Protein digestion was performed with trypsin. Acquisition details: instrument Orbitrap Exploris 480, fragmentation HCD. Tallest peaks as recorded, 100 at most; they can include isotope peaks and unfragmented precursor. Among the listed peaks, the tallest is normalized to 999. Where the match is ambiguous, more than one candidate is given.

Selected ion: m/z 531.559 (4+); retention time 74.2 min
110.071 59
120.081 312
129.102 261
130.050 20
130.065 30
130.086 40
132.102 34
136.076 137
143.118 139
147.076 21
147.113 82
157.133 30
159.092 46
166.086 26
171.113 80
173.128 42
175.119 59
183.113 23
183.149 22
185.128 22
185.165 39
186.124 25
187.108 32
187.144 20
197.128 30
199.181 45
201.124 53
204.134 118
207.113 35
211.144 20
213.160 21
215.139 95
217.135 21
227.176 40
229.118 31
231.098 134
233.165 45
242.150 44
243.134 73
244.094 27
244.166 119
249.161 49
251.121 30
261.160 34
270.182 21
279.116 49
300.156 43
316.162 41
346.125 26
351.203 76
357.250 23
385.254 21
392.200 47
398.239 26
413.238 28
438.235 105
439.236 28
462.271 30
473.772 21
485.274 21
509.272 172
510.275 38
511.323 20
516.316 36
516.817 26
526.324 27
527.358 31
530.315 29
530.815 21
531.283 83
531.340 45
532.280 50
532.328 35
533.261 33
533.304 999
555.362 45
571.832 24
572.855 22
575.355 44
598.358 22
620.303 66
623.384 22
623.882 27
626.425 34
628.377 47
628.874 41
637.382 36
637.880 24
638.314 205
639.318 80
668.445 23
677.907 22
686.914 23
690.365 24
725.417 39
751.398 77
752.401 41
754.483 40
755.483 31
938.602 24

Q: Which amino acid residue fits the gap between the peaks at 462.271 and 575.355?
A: The peaks are 113.084 apart, matching leucine or isoleucine (L/I) with residue mass 113.084.

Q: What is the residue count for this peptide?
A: A total of 19 residues.

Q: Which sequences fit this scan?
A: KFSVLKDQILTVLEASFGK
Confidence in the match: high

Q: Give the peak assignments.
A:
mz,ion
120.081,Imm-F
129.102,y1-H2O
638.314,y6
509.272,y5
204.134,y2
438.235,y4
147.113,y1
639.318,y6 isotope
751.398,y7
351.203,y3
620.303,y6-H2O
628.377,b11-H2O++
575.355,b5
628.874,b11-H2O++ isotope
752.401,y7 isotope
130.086,y1-NH3
510.275,y5 isotope
637.382,b11++
187.108,y2-NH3
462.271,b4
439.236,y4 isotope
413.238,internal VLEA
186.124,y2-H2O
637.880,b11++ isotope
686.914,b12++
677.907,b12-H2O++
485.274,internal LKDQ
473.772,b8++

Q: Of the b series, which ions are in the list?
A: b4, b5, b8, b11 and b12.

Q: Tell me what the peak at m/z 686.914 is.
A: m/z 686.914 is labelled b12++, which refers to the first 12 residues (KFSVLKDQILTV), charge 2+.

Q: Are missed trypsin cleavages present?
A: No cut occurred after K1 and K6, so the count is 2.

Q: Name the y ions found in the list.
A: y1, y2, y3, y4, y5, y6 and y7.